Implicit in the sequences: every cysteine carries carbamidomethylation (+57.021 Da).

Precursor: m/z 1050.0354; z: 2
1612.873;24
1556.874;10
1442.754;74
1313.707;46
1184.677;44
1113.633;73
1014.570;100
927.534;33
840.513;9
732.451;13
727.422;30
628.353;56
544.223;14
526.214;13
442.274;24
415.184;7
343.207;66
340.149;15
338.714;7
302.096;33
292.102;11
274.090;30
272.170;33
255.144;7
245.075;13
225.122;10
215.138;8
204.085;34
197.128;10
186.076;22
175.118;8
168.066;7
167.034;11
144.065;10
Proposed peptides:
- ELDEGIEEAVSSIVWVAPR | confident, 99%
Formula: C93H147N23O32
Monoisotopic mass: 2098.0582 Da
Precursor mass error: -1.0 ppm
Bonds covered: 15 of 18
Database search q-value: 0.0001
Measured neutral mass: 2098.056 Da
Order not fixed by the main ion series: E1-E4
Marked peaks:
175.118,y1
272.170,y2
343.207,y3
442.274,y4
628.353,y5
727.422,y6
840.513,y7
927.534,y8
1014.570,y9
1113.633,y10
1184.677,y11
1313.707,y12
1442.754,y13
1612.873,y15
544.223,b5
255.144,y2-NH3
225.122,b2-H2O
340.149,b3-H2O
526.214,b5-H2O
215.138,a2
245.075,DE internal
302.096,DEG internal

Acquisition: Species in the dataset: Aedes aegypti and Dengue virus. Proteins were cut into peptides with trypsin.